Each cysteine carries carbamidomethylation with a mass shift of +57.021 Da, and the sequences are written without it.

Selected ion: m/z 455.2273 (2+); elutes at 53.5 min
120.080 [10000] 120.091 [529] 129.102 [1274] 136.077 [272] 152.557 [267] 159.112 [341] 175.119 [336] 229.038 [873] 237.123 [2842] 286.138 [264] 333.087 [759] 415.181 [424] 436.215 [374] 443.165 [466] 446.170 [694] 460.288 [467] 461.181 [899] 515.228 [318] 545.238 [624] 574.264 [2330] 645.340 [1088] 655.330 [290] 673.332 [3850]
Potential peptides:
  KCGDLVFA	90%
Modified residues: only the fixed ones; Chemical formula: C40H64N10O12S; Protein: Hepatoma-derived growth factor (HDGF, P51858); Location: 11-18; Organism: Homo sapiens; Residues the ladder does not order: K1-D4, F7-A8
What each peak is:
- y2+ +FA, 237.123
- b4+, 461.181
- b5+ +L, 574.264
- b6+ +V, 673.332
- b4-H2O+, 443.165
- b6-H2O+, 655.330
- a6+, 645.340
- GDL internal, 286.138
- CGD internal, 333.087
- CGDL internal, 446.170
- F immonium, 120.080

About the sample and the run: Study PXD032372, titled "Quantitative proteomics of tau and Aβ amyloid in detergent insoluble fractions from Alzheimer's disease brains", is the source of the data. The sample derives from Homo sapiens. Sample details: material: frontal cortex; clinical group: Alzheimer's disease. The protein sample was treated with Lys-N for digestion. Fragmentation by HCD; spectra measured on Orbitrap Eclipse.